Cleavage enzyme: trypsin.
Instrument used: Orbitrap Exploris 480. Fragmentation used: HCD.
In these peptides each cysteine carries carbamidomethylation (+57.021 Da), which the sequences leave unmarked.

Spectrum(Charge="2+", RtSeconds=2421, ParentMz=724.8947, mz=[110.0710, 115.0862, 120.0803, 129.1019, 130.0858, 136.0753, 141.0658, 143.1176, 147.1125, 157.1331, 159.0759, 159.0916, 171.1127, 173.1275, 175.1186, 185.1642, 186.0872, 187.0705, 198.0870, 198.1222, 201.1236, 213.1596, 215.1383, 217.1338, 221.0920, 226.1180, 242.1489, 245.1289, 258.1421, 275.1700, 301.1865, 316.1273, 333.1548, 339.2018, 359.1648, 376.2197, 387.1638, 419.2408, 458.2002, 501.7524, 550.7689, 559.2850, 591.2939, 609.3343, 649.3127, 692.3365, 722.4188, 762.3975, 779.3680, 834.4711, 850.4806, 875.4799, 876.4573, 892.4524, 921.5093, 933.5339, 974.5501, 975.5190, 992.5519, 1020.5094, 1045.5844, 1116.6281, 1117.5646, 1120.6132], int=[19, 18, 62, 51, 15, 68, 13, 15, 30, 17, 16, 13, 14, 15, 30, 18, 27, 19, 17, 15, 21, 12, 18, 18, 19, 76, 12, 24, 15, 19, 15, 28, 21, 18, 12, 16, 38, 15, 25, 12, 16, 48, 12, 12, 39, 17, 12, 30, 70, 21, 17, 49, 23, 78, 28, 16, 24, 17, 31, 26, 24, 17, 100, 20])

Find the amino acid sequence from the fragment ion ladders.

Since the precursor at m/z 724.8947 has charge 2+, its neutral mass is 1447.775 Da.

In the y series, reading runs from the C-terminus and begins at water plus a proton (19.018):
y1 147.1125: +128.0947 = K
y2 275.1700: +128.0575 = Q
y3 376.2197: +101.0497 = T
y? 649.3127: +273.0930 = a gap that fits S + W (order open)
y? 762.3975: +113.0848 = L/I
y? 875.4799: +113.0824 = L/I
y? 974.5501: +99.0702 = V
y? 1045.5844: +71.0343 = A
y? 1116.6281: +71.0437 = A
From the last y ion to the whole peptide (MH+): 332.15 = a stretch that the mass alone does not identify

b series (read from the N-terminus; start 1.007, a proton):
b2 186.0872: +185.0799 = a gap that fits A + N, or G + Q (order open)
b3 333.1548: +147.0676 = F

These singly charged ions give only part of the sequence: [185.0799]FAAVLL[273.0930]TQK. Each L may be isoleucine.

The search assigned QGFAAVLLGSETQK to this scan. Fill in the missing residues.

185.0799 = QG (calculated 185.080)
273.0930 = GSE (calculated 273.096)
Calculated mass 1447.767 Da; observed 1447.775 Da.

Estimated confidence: 99%
Marked peaks: 147.1125 -> y(1) +K | 275.1700 -> y(2) +Q | 376.2197 -> y(3) +T | 649.3127 -> y(6) +GSE | 762.3975 -> y(7) +L | 875.4799 -> y(8) +L | 974.5501 -> y(9) +V | 1045.5844 -> y(10) +A | 1116.6281 -> y(11) +A | 186.0872 -> b(2) +QG | 333.1548 -> b(3) +F | 129.1019 -> y(1)-H2O | 130.0858 -> y(1)-NH3 | 258.1421 -> y(2)-NH3 | 316.1273 -> b(3)-NH3 | 387.1638 -> b(4)-NH3 | 458.2002 -> b(5)-NH3 | 242.1489 -> int(AAV) | 120.0803 -> immonium F
Further peaks fit a co-eluting peptide: YGIPQISTGDMLR, 2+, precursor 725.87. Ions: 175.1186 -> y(1) | 221.0920 -> b(2) | 419.2408 -> y(3) | 559.2850 -> b(5) | 591.2939 -> y(5) | 692.3365 -> y(6) | 779.3680 -> y(7) | 892.4524 -> y(8) | 1020.5094 -> y(9) | 1117.5646 -> y(10)